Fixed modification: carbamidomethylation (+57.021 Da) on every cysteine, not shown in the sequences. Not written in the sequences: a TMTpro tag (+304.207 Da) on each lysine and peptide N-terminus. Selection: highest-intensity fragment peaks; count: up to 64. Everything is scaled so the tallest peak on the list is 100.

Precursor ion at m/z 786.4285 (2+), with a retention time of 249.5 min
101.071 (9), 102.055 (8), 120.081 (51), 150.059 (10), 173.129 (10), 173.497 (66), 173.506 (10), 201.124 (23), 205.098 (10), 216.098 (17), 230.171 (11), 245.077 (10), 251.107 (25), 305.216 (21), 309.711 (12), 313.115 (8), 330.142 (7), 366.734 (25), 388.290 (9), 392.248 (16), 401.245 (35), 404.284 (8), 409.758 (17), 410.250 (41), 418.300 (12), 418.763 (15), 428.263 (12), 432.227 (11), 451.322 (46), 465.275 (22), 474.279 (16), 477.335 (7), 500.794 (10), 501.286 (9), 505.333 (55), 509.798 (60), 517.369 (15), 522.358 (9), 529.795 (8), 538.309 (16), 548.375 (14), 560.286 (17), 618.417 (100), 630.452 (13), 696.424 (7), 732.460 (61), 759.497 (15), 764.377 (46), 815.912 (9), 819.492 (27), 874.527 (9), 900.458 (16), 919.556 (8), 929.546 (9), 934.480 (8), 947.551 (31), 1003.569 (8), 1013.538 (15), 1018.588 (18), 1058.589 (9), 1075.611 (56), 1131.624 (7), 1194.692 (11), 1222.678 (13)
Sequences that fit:
1. SLINSQAGFVTM (confidence 99%)
Modifications: only the fixed ones | Formula: C63[13C]7H115N15[15N]2O21S | Monoisotopic mass: 1570.8350 Da | Termini: one end was not made by the enzyme
Peak annotations:
mz,ion
150.059,y1+
251.107,y2+
392.248,b1+
505.333,b2+
618.417,b3+
732.460,b4+
819.492,b5+
947.551,b6+
1018.588,b7+
1075.611,b8+
1222.678,b9+
929.546,b6-H2O+
1058.589,b8-NH3+
477.335,a2+
919.556,a6+
1194.692,a9+
330.142,int(NSQ)
101.071,imm. Q
120.081,imm. F
305.216,cleaved tag

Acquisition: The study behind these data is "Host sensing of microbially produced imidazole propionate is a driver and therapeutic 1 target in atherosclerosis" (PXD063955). Sample species: Mus musculus. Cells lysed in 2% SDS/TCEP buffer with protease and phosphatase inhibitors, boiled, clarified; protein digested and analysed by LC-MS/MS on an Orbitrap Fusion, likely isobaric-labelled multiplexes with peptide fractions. Cleavage enzyme: trypsin. The measurements used Orbitrap Fusion as the mass spectrometer and HCD for fragmentation.